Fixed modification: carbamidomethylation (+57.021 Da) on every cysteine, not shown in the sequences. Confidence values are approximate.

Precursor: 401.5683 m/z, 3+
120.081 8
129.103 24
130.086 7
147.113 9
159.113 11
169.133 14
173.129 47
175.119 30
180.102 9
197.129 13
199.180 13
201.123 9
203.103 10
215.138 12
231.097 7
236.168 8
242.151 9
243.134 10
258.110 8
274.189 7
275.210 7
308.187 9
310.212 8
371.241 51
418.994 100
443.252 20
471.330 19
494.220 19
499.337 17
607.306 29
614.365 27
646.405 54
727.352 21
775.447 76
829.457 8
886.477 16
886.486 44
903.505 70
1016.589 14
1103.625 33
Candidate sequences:
1. VSLQEFKPVR (firm)
Modifications: none
Elemental formula: C55H91N15O15
Explained intensity: 56%
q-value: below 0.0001
Protein: Alpha N-terminal protein methyltransferase 1 (LOC113501555, A0A7E5WD14)
Species: Trichoplusia ni
Precursor neutral mass: 1201.683 Da
Stretches of unproven order: none
Peak identities: 175.119 -> y1 +R, 274.189 -> y2 +V, 371.241 -> y3 +P, 499.337 -> y4 +K, 646.405 -> y5 +F, 775.447 -> y6 +E, 903.505 -> y7 +Q, 1016.589 -> y8 +L, 1103.625 -> y9 +S, 886.477 -> y7-17, 443.252 -> y7-18(2+), 159.113 -> a2, 169.133 -> internal PV-28, 173.129 -> internal SL-28, 197.129 -> internal PV, 201.123 -> internal SL, 242.151 -> internal LQ, 258.110 -> internal QE, 120.081 -> imm(F)

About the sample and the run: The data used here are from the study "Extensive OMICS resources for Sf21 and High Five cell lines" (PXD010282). The study covers Spodoptera frugiperda and Trichoplusia ni. Recorded for this sample: strain: High Five; material: cells; extract: tryptic peptides, high pH reversed-phase prefractionated; method: MaxQuant Andromeda peak list, HCD FTMS. enzyme=trypsin. Fragment m/z values are singly charged equivalents where a charge could be assigned, and as recorded otherwise.